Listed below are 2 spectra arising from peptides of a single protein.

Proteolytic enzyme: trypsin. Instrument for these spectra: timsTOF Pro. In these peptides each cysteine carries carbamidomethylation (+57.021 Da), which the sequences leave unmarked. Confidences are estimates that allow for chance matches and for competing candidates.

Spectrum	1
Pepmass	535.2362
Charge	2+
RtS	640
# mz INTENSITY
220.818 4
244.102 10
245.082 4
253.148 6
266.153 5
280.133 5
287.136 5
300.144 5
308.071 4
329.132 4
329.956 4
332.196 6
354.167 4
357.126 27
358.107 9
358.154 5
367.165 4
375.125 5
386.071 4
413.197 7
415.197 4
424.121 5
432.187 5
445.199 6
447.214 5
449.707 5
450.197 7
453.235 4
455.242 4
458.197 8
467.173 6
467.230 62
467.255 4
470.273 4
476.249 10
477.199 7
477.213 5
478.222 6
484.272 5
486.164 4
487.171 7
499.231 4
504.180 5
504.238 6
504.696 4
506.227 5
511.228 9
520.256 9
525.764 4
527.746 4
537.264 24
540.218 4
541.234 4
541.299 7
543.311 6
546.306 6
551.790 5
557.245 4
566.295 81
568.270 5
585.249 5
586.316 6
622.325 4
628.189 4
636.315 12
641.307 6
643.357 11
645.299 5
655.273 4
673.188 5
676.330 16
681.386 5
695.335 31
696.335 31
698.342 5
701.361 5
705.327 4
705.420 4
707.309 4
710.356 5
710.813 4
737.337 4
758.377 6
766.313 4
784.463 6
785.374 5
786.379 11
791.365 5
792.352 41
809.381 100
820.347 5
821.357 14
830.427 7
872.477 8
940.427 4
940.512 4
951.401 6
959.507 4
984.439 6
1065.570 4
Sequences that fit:
1. EMNEVYER [very high, 99%]
Assignments:
287.136: y2-NH3
357.126: b3-H2O
358.107: b3-NH3
450.197: y3-NH3
467.230: y3
486.164: b4-H2O
504.180: b4
506.227: int(NEVY)
566.295: y4
695.335: y5
766.313: b6
791.365: y6-H2O
792.352: y6-NH3
809.381: y6
940.427: y7

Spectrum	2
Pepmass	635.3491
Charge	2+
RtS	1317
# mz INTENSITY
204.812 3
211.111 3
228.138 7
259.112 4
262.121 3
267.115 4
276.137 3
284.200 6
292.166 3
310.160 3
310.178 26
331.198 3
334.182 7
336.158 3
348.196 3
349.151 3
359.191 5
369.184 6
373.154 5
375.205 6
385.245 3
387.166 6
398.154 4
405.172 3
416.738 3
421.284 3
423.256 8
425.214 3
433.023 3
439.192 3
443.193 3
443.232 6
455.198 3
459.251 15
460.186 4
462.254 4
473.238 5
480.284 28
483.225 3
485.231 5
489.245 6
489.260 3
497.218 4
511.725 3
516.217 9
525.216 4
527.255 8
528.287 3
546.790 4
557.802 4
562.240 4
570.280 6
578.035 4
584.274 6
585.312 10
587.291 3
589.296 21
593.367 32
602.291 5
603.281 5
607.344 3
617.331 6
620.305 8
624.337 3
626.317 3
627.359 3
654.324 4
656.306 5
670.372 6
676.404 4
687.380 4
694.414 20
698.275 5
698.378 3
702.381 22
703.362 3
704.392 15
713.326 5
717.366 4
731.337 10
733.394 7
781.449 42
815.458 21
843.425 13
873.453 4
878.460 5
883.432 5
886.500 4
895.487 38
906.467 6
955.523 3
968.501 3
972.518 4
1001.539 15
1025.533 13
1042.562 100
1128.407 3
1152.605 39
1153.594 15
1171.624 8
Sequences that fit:
1. VQFNSTLGIYK [very high, 99%]
Assignments:
211.111: b2-NH3
228.138: b2
262.121: int(FN)
276.137: int(QF)
284.200: int(LGI)
292.166: y2-H2O
310.178: y2
349.151: int(FNS)
359.191: int(STLG)
375.205: b3
385.245: int(TLGI)
423.256: y3
480.284: y4
489.245: b4
593.367: y5
676.404: y6-H2O
694.414: y6
781.449: y7
878.460: y8-NH3
895.487: y8
1025.533: y9-NH3
1042.562: y9
1152.605: y10-H2O
1153.594: y10-NH3

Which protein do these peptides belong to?
Glutamate dehydrogenase (PBANKA_1026200, A0A509AN28).

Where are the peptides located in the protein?
EMNEVYER (28-35), VQFNSTLGIYK (102-112).

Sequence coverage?
4% (19 of 470 residues).